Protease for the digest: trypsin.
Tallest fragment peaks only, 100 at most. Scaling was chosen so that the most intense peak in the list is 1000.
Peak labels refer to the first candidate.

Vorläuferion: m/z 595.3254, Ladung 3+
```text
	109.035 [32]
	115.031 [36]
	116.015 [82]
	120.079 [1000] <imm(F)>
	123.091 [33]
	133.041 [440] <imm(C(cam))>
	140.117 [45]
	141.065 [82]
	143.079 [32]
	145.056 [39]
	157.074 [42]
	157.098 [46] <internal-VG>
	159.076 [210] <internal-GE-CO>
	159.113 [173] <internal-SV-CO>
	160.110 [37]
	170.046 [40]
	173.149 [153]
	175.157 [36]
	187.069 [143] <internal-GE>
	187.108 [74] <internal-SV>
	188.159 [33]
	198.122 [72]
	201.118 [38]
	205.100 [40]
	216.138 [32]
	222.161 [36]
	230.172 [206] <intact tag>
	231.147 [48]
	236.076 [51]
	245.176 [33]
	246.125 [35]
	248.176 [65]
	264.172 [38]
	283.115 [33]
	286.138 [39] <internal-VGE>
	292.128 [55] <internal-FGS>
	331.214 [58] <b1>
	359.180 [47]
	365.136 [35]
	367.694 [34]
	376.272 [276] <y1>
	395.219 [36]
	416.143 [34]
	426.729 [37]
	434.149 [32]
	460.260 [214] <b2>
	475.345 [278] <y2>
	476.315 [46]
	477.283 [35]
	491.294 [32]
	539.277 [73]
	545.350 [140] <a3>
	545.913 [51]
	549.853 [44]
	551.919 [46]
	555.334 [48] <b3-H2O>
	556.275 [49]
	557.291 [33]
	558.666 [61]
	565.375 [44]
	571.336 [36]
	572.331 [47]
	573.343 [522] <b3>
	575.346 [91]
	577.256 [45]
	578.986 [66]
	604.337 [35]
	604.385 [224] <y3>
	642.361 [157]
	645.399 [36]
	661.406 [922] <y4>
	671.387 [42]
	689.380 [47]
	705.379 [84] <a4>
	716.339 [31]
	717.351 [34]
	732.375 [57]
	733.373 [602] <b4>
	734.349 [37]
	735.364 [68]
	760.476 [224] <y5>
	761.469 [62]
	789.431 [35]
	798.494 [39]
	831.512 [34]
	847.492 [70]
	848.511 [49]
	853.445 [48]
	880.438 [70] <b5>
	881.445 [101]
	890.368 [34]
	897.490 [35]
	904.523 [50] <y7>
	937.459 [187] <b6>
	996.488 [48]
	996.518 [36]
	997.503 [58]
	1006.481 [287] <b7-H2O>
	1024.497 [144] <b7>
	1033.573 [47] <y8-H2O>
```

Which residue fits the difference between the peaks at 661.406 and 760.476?
The gap equals 99.070 and corresponds to valine (V), which has a residue mass of 99.068.

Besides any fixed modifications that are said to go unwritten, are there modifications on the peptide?
Yes, this peptide has a TMT 6/10/11-plex tag on the N-terminus, carbamidomethylation on C4 and a TMT 6/10/11-plex tag on K12.

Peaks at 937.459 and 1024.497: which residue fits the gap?
The residue matching the gap of 87.038 is serine (S), residue mass 87.032.

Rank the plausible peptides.
1. (tmt)-TEIC(cam)FGSVGEVK(tmt): almost certain, 99%

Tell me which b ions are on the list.
b1, b2, b3, b4, b5, b6 and b7.